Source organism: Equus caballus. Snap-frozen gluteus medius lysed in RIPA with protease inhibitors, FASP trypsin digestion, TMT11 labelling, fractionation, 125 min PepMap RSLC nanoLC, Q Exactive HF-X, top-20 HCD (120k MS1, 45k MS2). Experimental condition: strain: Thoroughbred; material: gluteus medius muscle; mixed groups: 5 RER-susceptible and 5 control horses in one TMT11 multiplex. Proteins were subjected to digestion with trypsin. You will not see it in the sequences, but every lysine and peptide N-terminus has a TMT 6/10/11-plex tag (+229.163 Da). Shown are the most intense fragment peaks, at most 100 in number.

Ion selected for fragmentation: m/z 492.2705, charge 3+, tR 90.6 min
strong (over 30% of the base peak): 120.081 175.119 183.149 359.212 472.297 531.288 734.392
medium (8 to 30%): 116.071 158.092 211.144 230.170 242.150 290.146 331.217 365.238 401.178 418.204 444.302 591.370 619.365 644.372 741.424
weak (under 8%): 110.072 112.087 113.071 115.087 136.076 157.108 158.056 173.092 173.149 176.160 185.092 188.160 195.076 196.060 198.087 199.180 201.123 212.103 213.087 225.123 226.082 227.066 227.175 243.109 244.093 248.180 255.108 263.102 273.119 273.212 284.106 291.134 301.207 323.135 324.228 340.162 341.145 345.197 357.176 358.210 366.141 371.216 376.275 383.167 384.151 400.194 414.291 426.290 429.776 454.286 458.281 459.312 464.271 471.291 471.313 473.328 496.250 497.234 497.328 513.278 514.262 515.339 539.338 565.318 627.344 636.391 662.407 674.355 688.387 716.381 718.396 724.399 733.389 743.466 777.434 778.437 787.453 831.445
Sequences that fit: {"ELFDPIIQDR": "secure"}
Modified residues: only the fixed ones | Formula: C64[13C]4H108N15[15N]O20 | Calculated mass: 1473.8030 Da | Mass error: -9.0 ppm | Share of listed intensity explained: 80% | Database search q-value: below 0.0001 | Source protein: Creatine kinase M-type (CKM, F7BR99) | Taxon: Equus caballus | Measured neutral mass: 1473.790 Da
Labelled peaks: 734.39 b4; 531.29 y4; 120.08 imm F; 472.30 b2; 359.21 b1; 175.12 y1; 183.15 int PI-CO; 418.20 y3; 619.37 b3; 230.17 tag ion; 644.37 y5; 741.42 y6; 444.30 a2; 331.22 a1; 158.09 y1-NH3; 211.14 int PI; 401.18 y3-NH3; 591.37 a3; 242.15 int IQ; 290.15 y2; 273.12 y2-NH3; 263.10 int FD; 831.45 b5; 185.09 int DP-CO; 514.26 y4-NH3; 112.09 imm R-NH3; 244.09 int QD; 400.19 y3-H2O; 716.38 b4-H2O; 357.18 int IQD; 213.09 int DP; 199.18 int II-CO; 454.29 b2-H2O; 371.22 y6(2+); 157.11 y1-H2O; 324.23 int PII; 227.18 int II; 627.34 y5-NH3; 724.40 y6-NH3; 513.28 y4-H2O